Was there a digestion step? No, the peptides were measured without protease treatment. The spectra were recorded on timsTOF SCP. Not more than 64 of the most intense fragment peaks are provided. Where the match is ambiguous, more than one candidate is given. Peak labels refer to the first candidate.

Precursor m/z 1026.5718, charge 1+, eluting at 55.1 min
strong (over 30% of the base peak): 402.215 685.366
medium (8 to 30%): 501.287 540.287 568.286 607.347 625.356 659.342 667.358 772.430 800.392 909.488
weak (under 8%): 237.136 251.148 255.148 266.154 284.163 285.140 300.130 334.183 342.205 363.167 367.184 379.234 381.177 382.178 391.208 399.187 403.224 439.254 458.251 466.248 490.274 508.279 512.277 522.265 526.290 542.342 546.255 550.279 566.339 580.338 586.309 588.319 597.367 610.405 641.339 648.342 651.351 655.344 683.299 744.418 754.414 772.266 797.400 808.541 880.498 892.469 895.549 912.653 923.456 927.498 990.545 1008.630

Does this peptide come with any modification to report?
No modification to report.

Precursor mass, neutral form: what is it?
1025.565 Da, the result of (m/z minus 1.00728) times 1.

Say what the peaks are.
* 255.148 = y2
* 402.215 = y3
* 501.287 = y4
* 588.319 = y5
* 685.366 = y6
* 800.392 = y7
* 342.205 = b3
* 439.254 = b4
* 526.290 = b5
* 625.356 = b6
* 772.430 = b7
* 909.488 = b8
* 237.136 = y2-H2O
* 667.358 = y6-H2O
* 508.279 = b5-H2O
* 607.347 = b6-H2O
* 754.414 = b7-H2O
* 597.367 = a6
* 266.154 = internal-PSV-H2O
* 284.163 = internal-PSV
* 285.140 = internal-FH
* 334.183 = internal-SVF
* 399.187 = internal-DPSV
* 568.286 = internal-PSVFH
* 403.224 = y3 isotope

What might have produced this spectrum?
LLDPSVFHV
Assignment confidence: 99%

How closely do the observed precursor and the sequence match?
The m/z calculates to 1026.5619, so the error is +9.7 ppm.

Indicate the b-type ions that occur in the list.
b3, b4, b5, b6, b7 and b8.